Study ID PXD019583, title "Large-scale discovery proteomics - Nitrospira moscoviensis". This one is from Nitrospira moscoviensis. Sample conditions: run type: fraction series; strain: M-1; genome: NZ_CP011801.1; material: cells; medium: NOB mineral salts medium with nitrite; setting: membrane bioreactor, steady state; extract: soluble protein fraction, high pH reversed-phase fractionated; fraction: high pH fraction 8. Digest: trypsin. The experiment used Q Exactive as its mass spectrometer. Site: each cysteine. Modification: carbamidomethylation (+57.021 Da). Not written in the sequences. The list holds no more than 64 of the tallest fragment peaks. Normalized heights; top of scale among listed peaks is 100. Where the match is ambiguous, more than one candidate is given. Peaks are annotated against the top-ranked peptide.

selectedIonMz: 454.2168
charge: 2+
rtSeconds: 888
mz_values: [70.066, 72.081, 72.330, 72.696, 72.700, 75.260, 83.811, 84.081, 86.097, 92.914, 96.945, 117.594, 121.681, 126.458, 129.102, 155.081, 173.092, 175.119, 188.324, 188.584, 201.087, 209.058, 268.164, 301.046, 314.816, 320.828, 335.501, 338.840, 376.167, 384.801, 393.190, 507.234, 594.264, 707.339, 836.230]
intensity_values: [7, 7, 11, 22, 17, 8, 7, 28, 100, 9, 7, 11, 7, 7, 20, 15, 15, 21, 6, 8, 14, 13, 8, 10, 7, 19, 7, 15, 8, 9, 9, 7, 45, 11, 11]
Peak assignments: y1 +R (175.119), y3 +SM (393.190), y4 +N (507.234), y5 +S (594.264), b2 +EA (201.087), y3-NH3 (376.167), a2 (173.092), L/I immonium (86.097)
Proposed peptide: EALSNSMR (99%)
Modified residues: none
Elemental formula: C35H62N12O14S
Calculated mass: 906.4229 Da
Precursor error: -4.3 ppm
Cleavages seen: 5 of 7
Order taken from the database: E1-A2, S6-M7